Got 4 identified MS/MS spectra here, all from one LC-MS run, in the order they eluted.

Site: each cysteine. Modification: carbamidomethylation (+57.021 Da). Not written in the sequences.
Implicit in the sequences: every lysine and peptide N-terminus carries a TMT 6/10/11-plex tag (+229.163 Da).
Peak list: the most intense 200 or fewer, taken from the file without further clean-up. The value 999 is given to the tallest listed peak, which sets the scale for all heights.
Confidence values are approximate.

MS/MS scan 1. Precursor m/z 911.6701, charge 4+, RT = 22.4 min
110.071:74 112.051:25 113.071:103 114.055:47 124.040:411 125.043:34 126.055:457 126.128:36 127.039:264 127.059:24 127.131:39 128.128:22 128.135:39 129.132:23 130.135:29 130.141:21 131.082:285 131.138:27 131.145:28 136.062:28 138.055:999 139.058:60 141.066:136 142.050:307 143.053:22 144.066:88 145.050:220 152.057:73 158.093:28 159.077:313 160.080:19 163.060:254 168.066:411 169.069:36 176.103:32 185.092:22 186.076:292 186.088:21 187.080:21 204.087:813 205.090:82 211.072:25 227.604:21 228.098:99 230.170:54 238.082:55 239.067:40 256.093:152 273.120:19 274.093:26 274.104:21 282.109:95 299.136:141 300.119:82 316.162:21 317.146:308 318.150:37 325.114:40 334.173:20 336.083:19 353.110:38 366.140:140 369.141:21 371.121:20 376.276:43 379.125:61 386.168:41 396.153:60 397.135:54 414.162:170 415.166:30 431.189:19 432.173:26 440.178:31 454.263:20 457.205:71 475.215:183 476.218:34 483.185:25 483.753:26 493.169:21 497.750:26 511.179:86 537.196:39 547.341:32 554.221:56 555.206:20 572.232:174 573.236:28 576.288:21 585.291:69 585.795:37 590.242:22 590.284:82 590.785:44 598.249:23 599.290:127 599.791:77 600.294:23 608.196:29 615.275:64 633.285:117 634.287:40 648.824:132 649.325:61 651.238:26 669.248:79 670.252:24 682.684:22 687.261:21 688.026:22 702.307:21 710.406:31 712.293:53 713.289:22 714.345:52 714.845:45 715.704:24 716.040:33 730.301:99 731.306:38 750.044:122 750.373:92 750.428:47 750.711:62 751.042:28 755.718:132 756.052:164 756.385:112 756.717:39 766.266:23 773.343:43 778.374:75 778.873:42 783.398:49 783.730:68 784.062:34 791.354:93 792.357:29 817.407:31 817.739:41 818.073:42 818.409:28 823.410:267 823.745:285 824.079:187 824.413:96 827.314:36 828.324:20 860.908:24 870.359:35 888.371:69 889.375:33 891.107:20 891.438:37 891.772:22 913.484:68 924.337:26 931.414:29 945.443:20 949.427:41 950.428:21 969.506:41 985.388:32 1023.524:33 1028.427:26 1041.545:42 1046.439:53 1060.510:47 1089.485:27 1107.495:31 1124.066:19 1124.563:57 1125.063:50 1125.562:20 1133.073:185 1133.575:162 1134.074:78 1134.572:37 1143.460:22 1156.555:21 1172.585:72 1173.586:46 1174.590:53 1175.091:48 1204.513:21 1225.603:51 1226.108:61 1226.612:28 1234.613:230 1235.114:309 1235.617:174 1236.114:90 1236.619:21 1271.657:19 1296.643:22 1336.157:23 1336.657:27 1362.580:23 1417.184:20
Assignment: SHTNTSHVMQYGNK, glycosylated (about 1582 Da of glycan, composition uncertain)
Confidence in the match: very likely
Fragment ions:
* 376.276 = y1
* 547.341 = y3
* 710.406 = y4
* 969.506 = y6
* 497.750 = b7^2+
* 138.055 = HexNAc fragment oxonium
* 144.066 = HexNAc fragment oxonium
* 168.066 = HexNAc-2H2O oxonium
* 186.076 = HexNAc-H2O oxonium
* 204.087 = HexNAc oxonium
* 366.140 = HexHexNAc oxonium
* 755.718 = Y1^3+
* 823.410 = Y2^3+
* 1133.073 = Y1^2+
* 1234.613 = Y2^2+
* 299.136 = internal TNT-H2O
* 317.146 = internal TNT
* 110.071 = imm H
* 230.170 = intact tag
* 126.128 = reporter
* 127.131 = reporter
* 128.128 = reporter
* 128.135 = reporter
* 129.132 = reporter
* 130.135 = reporter
* 130.141 = reporter
* 131.138 = reporter
* 131.145 = reporter
* 139.058 = HexNAc fragment oxonium iso1
* 169.069 = HexNAc-2H2O oxonium iso1
* 187.080 = HexNAc-H2O oxonium iso1
* 205.090 = HexNAc oxonium iso1
* 318.150 = internal TNT iso1
* 756.052 = Y1^3+ iso1
* 756.385 = Y1^3+ iso2
* 756.717 = Y1^3+ iso3
* 823.745 = Y2^3+ iso1
* 824.079 = Y2^3+ iso2
* 824.413 = Y2^3+ iso3
* 1133.575 = Y1^2+ iso1
* 1134.074 = Y1^2+ iso2
* 1134.572 = Y1^2+ iso3
* 1235.114 = Y2^2+ iso1
* 1235.617 = Y2^2+ iso2
* 1236.114 = Y2^2+ iso3

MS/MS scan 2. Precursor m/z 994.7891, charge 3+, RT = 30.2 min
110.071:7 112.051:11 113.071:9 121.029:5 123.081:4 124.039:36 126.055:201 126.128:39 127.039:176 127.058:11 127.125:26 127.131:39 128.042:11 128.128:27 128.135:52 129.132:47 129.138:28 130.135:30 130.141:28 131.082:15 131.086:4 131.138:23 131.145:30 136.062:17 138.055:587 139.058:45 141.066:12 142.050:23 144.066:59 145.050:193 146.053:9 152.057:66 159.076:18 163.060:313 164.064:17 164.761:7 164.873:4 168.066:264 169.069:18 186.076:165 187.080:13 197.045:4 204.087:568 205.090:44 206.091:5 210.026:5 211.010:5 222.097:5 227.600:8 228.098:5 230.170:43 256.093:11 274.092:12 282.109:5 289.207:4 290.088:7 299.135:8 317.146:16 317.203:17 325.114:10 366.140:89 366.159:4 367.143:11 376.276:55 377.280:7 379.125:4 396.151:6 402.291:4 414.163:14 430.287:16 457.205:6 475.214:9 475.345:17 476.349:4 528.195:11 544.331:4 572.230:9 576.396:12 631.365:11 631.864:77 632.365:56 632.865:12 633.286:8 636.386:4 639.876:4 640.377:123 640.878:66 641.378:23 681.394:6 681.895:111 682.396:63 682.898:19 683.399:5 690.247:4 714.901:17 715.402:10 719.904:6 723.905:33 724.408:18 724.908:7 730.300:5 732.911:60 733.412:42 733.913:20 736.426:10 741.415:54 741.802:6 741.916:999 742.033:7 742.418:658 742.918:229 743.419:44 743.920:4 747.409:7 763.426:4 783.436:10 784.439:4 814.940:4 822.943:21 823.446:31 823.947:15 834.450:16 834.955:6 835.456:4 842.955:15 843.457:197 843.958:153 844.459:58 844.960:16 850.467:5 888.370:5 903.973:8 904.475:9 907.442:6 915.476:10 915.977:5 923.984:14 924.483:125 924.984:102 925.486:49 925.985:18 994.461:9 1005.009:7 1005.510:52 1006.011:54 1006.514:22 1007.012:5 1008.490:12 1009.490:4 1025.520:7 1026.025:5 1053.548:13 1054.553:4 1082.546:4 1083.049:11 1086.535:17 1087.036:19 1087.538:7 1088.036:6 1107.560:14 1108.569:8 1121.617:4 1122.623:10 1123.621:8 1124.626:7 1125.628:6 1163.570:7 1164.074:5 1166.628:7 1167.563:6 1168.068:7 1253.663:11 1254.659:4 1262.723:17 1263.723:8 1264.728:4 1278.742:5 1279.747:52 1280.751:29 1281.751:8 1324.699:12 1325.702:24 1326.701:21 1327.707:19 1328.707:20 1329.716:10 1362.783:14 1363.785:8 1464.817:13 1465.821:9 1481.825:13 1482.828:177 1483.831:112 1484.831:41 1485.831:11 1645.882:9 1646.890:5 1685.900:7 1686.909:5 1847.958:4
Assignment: SLNCTVK, glycosylated (about 1703 Da of glycan, composition uncertain)
Confidence in the match: very likely
Fragment ions:
* 376.276 = y1
* 475.345 = y2
* 576.396 = y3
* 736.426 = y4
* 317.203 = b1
* 430.287 = b2
* 138.055 = HexNAc fragment oxonium
* 144.066 = HexNAc fragment oxonium
* 168.066 = HexNAc-2H2O oxonium
* 186.076 = HexNAc-H2O oxonium
* 204.087 = HexNAc oxonium
* 366.140 = HexHexNAc oxonium
* 528.195 = Hex2HexNAc oxonium
* 640.377 = Y0^2+
* 741.916 = Y1^2+
* 843.457 = Y2^2+
* 924.483 = Y3^2+
* 1005.510 = Y4^2+
* 1086.535 = Y5^2+
* 1279.747 = Y0
* 1482.828 = Y1
* 230.170 = intact tag
* 126.128 = reporter
* 127.125 = reporter
* 127.131 = reporter
* 128.128 = reporter
* 128.135 = reporter
* 129.132 = reporter
* 129.138 = reporter
* 130.135 = reporter
* 130.141 = reporter
* 131.138 = reporter
* 131.145 = reporter
* 139.058 = HexNAc fragment oxonium iso1
* 169.069 = HexNAc-2H2O oxonium iso1
* 187.080 = HexNAc-H2O oxonium iso1
* 205.090 = HexNAc oxonium iso1
* 206.091 = HexNAc oxonium iso2
* 367.143 = HexHexNAc oxonium iso1
* 377.280 = y1 iso1
* 476.349 = y2 iso1
* 640.878 = Y0^2+ iso1
* 641.378 = Y0^2+ iso2
* 742.418 = Y1^2+ iso1
* 742.918 = Y1^2+ iso2
* 743.419 = Y1^2+ iso3
* 843.958 = Y2^2+ iso1
* 844.459 = Y2^2+ iso2
* 844.960 = Y2^2+ iso3
* 924.984 = Y3^2+ iso1
* 925.486 = Y3^2+ iso2
* 925.985 = Y3^2+ iso3
* 1006.011 = Y4^2+ iso1
* 1006.514 = Y4^2+ iso2
* 1007.012 = Y4^2+ iso3
* 1087.036 = Y5^2+ iso1
* 1087.538 = Y5^2+ iso2
* 1088.036 = Y5^2+ iso3
* 1280.751 = Y0 iso1
* 1281.751 = Y0 iso2
* 1483.831 = Y1 iso1
* 1484.831 = Y1 iso2
* 1485.831 = Y1 iso3

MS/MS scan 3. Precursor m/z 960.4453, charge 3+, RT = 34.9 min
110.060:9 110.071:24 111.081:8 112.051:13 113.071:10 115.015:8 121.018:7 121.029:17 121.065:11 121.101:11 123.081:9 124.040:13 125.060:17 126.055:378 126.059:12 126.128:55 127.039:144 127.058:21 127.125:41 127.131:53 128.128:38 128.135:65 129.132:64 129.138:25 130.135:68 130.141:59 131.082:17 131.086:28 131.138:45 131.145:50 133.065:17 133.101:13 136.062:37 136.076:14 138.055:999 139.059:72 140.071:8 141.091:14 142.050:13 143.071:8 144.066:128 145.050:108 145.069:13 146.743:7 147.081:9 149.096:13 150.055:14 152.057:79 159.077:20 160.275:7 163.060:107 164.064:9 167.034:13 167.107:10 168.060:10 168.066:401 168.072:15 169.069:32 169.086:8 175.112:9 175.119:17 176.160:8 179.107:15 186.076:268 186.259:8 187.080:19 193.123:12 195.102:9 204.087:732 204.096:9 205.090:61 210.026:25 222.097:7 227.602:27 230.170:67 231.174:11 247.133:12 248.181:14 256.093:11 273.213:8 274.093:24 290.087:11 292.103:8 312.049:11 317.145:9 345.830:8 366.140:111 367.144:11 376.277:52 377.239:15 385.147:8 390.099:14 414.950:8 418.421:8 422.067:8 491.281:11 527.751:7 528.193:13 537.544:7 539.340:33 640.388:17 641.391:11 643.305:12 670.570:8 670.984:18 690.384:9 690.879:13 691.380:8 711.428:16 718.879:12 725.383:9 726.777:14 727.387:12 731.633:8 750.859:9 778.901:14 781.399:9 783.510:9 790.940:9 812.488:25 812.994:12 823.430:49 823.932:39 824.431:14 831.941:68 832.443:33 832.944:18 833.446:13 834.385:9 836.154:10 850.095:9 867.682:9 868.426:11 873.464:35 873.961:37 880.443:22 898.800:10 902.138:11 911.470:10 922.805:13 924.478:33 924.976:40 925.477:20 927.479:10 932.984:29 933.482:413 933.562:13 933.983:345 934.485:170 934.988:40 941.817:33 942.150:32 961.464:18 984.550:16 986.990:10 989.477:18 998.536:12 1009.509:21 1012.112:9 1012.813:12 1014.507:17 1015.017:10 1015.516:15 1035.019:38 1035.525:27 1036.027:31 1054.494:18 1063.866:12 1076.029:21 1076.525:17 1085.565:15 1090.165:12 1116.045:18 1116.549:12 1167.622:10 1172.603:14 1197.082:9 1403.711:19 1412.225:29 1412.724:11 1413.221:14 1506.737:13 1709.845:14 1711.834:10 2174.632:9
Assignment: FNSSGETATYK with an N-glycan of about 1216 Da, composition not settled
Confidence in the match: very likely
Fragment ions:
* 376.277 = y1
* 539.340 = y2
* 640.388 = y3
* 711.428 = y4
* 998.536 = y7
* 1085.565 = y8
* 1172.603 = y9
* 377.239 = b1
* 491.281 = b2
* 138.055 = HexNAc fragment oxonium
* 144.066 = HexNAc fragment oxonium
* 168.066 = HexNAc-2H2O oxonium
* 186.076 = HexNAc-H2O oxonium
* 204.087 = HexNAc oxonium
* 366.140 = HexHexNAc oxonium
* 528.193 = Hex2HexNAc oxonium
* 831.941 = Y0^2+
* 933.482 = Y1^2+
* 1035.019 = Y2^2+
* 1116.045 = Y3^2+
* 136.076 = imm Y
* 230.170 = intact tag
* 126.128 = reporter
* 127.125 = reporter
* 127.131 = reporter
* 128.128 = reporter
* 128.135 = reporter
* 129.132 = reporter
* 129.138 = reporter
* 130.135 = reporter
* 130.141 = reporter
* 131.138 = reporter
* 131.145 = reporter
* 139.059 = HexNAc fragment oxonium iso1
* 145.069 = HexNAc fragment oxonium iso1
* 169.069 = HexNAc-2H2O oxonium iso1
* 187.080 = HexNAc-H2O oxonium iso1
* 205.090 = HexNAc oxonium iso1
* 231.174 = intact tag iso1
* 367.144 = HexHexNAc oxonium iso1
* 641.391 = y3 iso1
* 832.443 = Y0^2+ iso1
* 832.944 = Y0^2+ iso2
* 833.446 = Y0^2+ iso3
* 933.983 = Y1^2+ iso1
* 934.485 = Y1^2+ iso2
* 934.988 = Y1^2+ iso3
* 1035.525 = Y2^2+ iso1
* 1036.027 = Y2^2+ iso2
* 1116.549 = Y3^2+ iso1

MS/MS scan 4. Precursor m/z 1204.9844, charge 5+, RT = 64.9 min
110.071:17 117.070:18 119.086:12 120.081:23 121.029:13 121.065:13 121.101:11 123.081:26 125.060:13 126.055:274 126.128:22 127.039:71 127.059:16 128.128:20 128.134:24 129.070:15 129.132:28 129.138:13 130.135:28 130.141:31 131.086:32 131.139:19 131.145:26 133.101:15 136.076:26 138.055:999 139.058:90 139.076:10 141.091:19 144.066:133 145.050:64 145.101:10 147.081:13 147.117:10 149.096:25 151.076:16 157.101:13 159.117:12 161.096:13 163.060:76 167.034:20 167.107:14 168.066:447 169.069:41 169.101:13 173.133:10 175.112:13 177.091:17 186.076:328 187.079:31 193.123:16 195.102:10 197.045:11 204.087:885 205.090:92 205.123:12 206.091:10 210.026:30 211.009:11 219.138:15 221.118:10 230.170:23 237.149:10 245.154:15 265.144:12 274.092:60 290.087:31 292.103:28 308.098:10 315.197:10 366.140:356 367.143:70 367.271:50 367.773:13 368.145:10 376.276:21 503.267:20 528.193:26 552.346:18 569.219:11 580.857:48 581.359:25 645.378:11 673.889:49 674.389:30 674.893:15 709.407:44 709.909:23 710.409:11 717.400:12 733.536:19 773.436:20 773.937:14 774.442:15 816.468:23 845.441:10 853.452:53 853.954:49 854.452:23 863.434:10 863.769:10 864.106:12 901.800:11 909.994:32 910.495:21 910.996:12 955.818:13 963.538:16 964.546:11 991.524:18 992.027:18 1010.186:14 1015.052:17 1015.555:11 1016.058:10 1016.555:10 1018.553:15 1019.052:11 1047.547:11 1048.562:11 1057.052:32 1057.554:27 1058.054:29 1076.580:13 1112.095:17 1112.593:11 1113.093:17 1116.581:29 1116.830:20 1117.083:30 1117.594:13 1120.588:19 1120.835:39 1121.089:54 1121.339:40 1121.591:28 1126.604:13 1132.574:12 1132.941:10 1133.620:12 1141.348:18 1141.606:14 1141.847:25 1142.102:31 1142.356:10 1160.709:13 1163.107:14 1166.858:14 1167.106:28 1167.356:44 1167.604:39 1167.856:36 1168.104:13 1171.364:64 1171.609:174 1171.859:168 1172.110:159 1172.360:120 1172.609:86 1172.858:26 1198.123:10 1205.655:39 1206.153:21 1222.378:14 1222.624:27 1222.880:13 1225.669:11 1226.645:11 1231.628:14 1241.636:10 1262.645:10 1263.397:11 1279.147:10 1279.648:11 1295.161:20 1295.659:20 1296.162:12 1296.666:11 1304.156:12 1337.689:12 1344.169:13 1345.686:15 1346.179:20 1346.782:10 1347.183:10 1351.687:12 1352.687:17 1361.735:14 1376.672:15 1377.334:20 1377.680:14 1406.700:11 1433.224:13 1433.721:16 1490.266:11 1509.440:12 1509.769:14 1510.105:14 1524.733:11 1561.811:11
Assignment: GTDLTVFYVNISHLTHNDAGLYICQAGEGPSADKK with an N-glycan of about 1541 Da, composition not settled, taking the precursor as the M+1 isotope peak
Confidence in the match: very likely
Fragment ions:
* 376.276 = y1
* 733.536 = y2
* 367.271 = y2^2+
* 552.346 = y6^2+
* 1160.709 = y7
* 580.857 = y7^2+
* 645.378 = y8^2+
* 673.889 = y9^2+
* 709.407 = y10^2+
* 773.436 = y11^2+
* 853.452 = y12^2+
* 909.994 = y13^2+
* 991.524 = y14^2+
* 1076.580 = y16^2+
* 1112.095 = y17^2+
* 1295.161 = y20^2+
* 1345.686 = y21^2+
* 503.267 = b3
* 717.400 = b5
* 816.468 = b6
* 963.538 = b7
* 1126.604 = b8
* 138.055 = HexNAc fragment oxonium
* 144.066 = HexNAc fragment oxonium
* 168.066 = HexNAc-2H2O oxonium
* 186.076 = HexNAc-H2O oxonium
* 204.087 = HexNAc oxonium
* 366.140 = HexHexNAc oxonium
* 528.193 = Hex2HexNAc oxonium
* 1120.588 = Y0^4+
* 1171.364 = Y1^4+
* 110.071 = imm H
* 120.081 = imm F
* 136.076 = imm Y
* 230.170 = intact tag
* 126.128 = reporter
* 128.128 = reporter
* 128.134 = reporter
* 129.132 = reporter
* 129.138 = reporter
* 130.135 = reporter
* 130.141 = reporter
* 131.139 = reporter
* 131.145 = reporter
* 139.058 = HexNAc fragment oxonium iso1
* 169.069 = HexNAc-2H2O oxonium iso1
* 187.079 = HexNAc-H2O oxonium iso1
* 205.090 = HexNAc oxonium iso1
* 206.091 = HexNAc oxonium iso2
* 367.143 = HexHexNAc oxonium iso1
* 367.773 = y2^2+ iso1
* 368.145 = HexHexNAc oxonium iso2
* 581.359 = y7^2+ iso1
* 674.389 = y9^2+ iso1
* 674.893 = y9^2+ iso2
* 709.909 = y10^2+ iso1
* 710.409 = y10^2+ iso2
* 773.937 = y11^2+ iso1
* 774.442 = y11^2+ iso2
* 853.954 = y12^2+ iso1
* 854.452 = y12^2+ iso2
* 910.495 = y13^2+ iso1
* 910.996 = y13^2+ iso2
* 964.546 = b7 iso1
* 992.027 = y14^2+ iso1
* 1112.593 = y17^2+ iso1
* 1113.093 = y17^2+ iso2
* 1120.835 = Y0^4+ iso1
* 1121.089 = Y0^4+ iso2
* 1121.339 = Y0^4+ iso3
* 1171.609 = Y1^4+ iso1
* 1171.859 = Y1^4+ iso2
* 1172.110 = Y1^4+ iso3
* 1295.659 = y20^2+ iso1
* 1296.162 = y20^2+ iso2
* 1296.666 = y20^2+ iso3
* 1346.179 = y21^2+ iso1

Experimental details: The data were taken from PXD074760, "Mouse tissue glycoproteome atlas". The sample was prepared from Mus musculus. This study builds a tissue-resolved N-glycoproteome and proteome atlas of adult male and female C57BL/6N mice across 19 tissues to find sex-linked glycosylation differences. For each tissue, digests from five male and five female mice plus a pooled reference were TMT11plex-labelled, then analysed as HILIC-enriched glycopeptide and unenriched peptide fractions. Sample conditions: strain: C57BL/6N; material: small intestine; extract: glycopeptide enriched (ZIC-HILIC); sex: 5 male and 5 female mice plus pooled reference in one TMT set. Proteins were digested with trypsin. Acquisition details: instrument Orbitrap Exploris 240, fragmentation HCD.